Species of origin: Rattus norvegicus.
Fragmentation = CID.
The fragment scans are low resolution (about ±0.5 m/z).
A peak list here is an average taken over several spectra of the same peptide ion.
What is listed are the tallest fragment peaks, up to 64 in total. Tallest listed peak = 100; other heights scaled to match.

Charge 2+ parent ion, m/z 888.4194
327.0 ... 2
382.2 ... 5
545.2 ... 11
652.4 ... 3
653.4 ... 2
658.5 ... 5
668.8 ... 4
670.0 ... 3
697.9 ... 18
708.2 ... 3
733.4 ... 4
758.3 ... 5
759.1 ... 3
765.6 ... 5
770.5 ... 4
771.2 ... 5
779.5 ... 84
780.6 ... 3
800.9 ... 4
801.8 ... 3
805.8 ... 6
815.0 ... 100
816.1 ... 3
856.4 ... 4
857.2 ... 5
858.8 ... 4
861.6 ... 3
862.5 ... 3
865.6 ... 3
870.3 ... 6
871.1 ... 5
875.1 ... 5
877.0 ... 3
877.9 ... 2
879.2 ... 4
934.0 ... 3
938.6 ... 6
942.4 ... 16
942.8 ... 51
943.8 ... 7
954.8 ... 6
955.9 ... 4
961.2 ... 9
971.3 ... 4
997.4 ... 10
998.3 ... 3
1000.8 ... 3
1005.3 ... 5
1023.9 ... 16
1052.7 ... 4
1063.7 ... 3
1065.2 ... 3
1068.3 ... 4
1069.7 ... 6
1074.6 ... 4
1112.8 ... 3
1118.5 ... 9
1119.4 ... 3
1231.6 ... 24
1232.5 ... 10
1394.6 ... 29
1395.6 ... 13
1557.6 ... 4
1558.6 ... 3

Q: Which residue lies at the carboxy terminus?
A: The residue is glutamate (E).

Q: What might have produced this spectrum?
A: {"HPYFYAPELLYYAE": "99%"}

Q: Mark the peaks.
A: y3 382.2 | y4 or b4 545.2 | b11++ 697.9 | b5 708.2 | b12++ or b6 779.5 | b13++ 815.0 | y8 997.4 | y8 M+1 998.3 | b8 1005.3 | b9 1118.5 | b9 M+1 1119.4 | y10 or b10 1231.6 | b11 1394.6 | b11 M+1 1395.6 | b12 1557.6 | b12 M+1 1558.6

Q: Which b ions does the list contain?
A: b5, b8, b9, b11, b12 and b13.

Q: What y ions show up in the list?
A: y3 and y8.

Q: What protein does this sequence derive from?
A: Albumin (Alb, P02770), residues 170 to 183.